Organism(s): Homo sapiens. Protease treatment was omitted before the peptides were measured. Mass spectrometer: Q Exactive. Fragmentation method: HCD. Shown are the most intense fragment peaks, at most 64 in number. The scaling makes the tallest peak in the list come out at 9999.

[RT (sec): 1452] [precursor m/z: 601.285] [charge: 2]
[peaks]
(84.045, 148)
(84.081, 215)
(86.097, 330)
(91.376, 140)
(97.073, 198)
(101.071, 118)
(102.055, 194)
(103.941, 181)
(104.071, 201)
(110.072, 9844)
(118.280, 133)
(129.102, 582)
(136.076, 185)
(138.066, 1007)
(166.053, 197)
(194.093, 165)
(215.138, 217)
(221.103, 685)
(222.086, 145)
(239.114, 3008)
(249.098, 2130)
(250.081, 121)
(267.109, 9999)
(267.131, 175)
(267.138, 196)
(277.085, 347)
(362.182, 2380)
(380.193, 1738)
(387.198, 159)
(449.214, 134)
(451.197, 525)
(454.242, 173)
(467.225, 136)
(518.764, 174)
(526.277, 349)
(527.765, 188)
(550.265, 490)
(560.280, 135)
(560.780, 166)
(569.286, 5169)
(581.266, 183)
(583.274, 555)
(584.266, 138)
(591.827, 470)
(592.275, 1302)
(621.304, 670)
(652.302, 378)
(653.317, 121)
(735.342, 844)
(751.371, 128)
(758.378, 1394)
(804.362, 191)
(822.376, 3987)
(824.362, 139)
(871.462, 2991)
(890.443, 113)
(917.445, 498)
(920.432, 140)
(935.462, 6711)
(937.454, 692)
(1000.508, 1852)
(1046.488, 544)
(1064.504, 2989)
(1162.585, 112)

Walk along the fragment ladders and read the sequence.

With a charge of 2+, the precursor at m/z 601.285 amounts to 1200.555 Da as a neutral molecule.

Starting from water plus a proton (19.018), the y series reads from the C-terminus:
y1 166.053: +147.035 = M(+15.99)
y3 451.197: +285.144 = tentatively E + R, or V + W, order unknown
y4 550.265: +99.068 = V
y5 621.304: +71.039 = A
y6 735.342: +114.038 = N
y7 822.376: +87.034 = S
y8 935.462: +113.086 = L/I
y9 1064.504: +129.042 = E
Step from the last y ion to MH+: 137.06 = H

Starting from a proton (1.007), the b series reads from the N-terminus:
b2 267.109: +266.102 = tentatively E + H, order unknown
b3 380.193: +113.084 = L/I
b4 467.225: +87.032 = S
b5 581.266: +114.041 = N
b6 652.302: +71.036 = A
b7 751.371: +99.069 = V
Going from the last b ion to the whole peptide (MH+ minus water): 432.18 = residues not identified by this step

Partial sequence: HELSNAV[gap 285.144]M(ox). Each L may be isoleucine.

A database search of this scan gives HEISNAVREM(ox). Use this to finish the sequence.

RE weighs 285.144, for the gap of 285.144.
Peptide mass: 1200.556 Da (calculated).

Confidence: very strong, 99%
Fragment assignments: 267.109 [b2]; 110.072 [H immonium]; 935.462 [y8]; 569.286 [prec-CH4SO++]; 822.376 [y7]; 239.114 [a2]; 871.462 [y8-CH4SO]; 1064.504 [y9]; 362.182 [b3-H2O]; 249.098 [b2-H2O]; 1000.508 [y9-CH4SO]; 380.193 [b3]; 758.378 [y7-CH4SO]; 592.275 [prec-H2O++]; 735.342 [y6]; 621.304 [y5]; 1046.488 [y9-H2O]; 451.197 [y3]; 917.445 [y8-H2O]; 550.265 [y4]; 652.302 [b6]; 277.085 [y2-H2O]; 86.097 [L/I immonium]; 166.053 [y1]; 102.055 [E immonium]; 804.362 [y7-H2O]; 581.266 [b5]; 518.764 [b9++]; 454.242 [b8++]; 387.198 [y3-CH4SO]; 84.045 [E-H2O immonium]; 467.225 [b4]; 449.214 [b4-H2O]; 751.371 [b7]; 890.443 [b8-NH3]